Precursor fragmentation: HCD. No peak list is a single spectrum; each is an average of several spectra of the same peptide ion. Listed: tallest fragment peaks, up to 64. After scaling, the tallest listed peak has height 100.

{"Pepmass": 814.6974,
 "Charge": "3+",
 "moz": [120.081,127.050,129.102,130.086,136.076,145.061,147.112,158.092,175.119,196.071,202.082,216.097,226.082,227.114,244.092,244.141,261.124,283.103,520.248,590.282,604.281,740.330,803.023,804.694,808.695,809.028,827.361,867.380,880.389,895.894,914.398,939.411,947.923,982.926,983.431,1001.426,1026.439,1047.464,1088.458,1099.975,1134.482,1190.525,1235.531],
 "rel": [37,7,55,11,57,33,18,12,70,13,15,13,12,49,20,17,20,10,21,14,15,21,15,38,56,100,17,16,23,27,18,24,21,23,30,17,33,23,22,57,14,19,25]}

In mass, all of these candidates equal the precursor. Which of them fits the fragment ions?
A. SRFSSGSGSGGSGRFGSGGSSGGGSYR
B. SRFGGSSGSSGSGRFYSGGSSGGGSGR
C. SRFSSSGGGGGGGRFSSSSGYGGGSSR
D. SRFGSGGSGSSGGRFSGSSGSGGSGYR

Chosen: C (SRFSSSGGGGGGGRFSSSSGYGGGSSR). Ion matches (b and y): 10 for A, 5 for B, 19 for C and 9 for D.

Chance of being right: 99%
Peak annotations: 175.119 -> y1+ | 520.248 -> y6+ | 740.330 -> y8+ | 827.361 -> y9+ | 914.398 -> y10+ | 1001.426 -> y11+ | 1088.458 -> y12+ | 1235.531 -> y13+ | 867.380 -> y20++ | 895.894 -> y21++ | 939.411 -> y22++ | 982.926 -> y23++ | 1026.439 -> y24++ | 1099.975 -> y25++ | 244.141 -> b2+ | 880.389 -> b10+ | 604.281 -> b14++ | 1047.464 -> b24++ | 1134.482 -> b26++ | 158.092 -> y1-NH3+ | 983.431 -> y11-H2O+ | 227.114 -> b2-NH3+ | 1190.525 -> b14-NH3+ | 808.695 -> parent-H2O+++ | 809.028 -> parent-NH3+++ | 127.050 -> internal SG-H2O | 145.061 -> internal SG | 202.082 -> internal SGG | 120.081 -> imm F | 136.076 -> imm Y